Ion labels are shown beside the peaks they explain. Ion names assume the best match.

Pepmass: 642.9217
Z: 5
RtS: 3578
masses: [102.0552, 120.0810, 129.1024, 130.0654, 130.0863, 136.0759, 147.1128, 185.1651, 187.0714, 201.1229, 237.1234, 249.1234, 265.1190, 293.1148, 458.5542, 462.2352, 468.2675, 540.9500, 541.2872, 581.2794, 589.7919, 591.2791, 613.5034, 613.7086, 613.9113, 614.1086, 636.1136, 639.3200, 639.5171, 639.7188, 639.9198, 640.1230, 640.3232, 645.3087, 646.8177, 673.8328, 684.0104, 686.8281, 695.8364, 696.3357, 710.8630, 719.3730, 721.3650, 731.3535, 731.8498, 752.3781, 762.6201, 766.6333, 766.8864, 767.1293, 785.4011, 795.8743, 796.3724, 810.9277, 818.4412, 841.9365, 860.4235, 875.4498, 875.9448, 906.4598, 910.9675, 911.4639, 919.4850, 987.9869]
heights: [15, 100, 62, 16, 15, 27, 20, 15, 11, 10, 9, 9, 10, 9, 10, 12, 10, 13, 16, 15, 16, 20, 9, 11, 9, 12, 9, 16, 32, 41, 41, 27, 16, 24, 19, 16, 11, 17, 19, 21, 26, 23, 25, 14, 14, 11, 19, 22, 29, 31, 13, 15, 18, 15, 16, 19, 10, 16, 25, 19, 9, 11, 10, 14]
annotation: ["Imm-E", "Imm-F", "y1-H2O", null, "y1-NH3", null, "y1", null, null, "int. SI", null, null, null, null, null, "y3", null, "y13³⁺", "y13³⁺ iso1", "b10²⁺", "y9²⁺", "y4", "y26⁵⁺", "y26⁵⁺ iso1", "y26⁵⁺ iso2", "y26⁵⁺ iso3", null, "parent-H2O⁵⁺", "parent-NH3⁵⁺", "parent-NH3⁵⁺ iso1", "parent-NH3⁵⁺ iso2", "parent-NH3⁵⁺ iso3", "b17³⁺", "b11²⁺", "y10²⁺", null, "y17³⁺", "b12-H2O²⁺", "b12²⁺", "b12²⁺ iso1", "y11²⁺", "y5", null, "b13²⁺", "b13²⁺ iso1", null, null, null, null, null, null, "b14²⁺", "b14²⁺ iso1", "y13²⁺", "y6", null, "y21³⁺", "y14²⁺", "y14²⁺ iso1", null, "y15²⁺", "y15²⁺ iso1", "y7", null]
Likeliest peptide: FGGKELRDEEQTAESIKNQMTVKEWEK [very high, 99%]
Formula: C138H220N38O48S | Theoretical neutral mass: 3209.5663 Da | Matched intensity: 71% | Protein's organism: Homo sapiens

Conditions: Source organism: Homo sapiens. Recorded for this sample: extract: whole proteome; method: triplex SILAC (light/medium/heavy), basic reversed-phase fractionation, Q Exactive; silac mix: light DMSO, medium lenalidomide 1 uM, heavy lenalidomide 10 uM; fraction: 03. The protein sample was treated with trypsin for digestion. The method of fragmentation was HCD.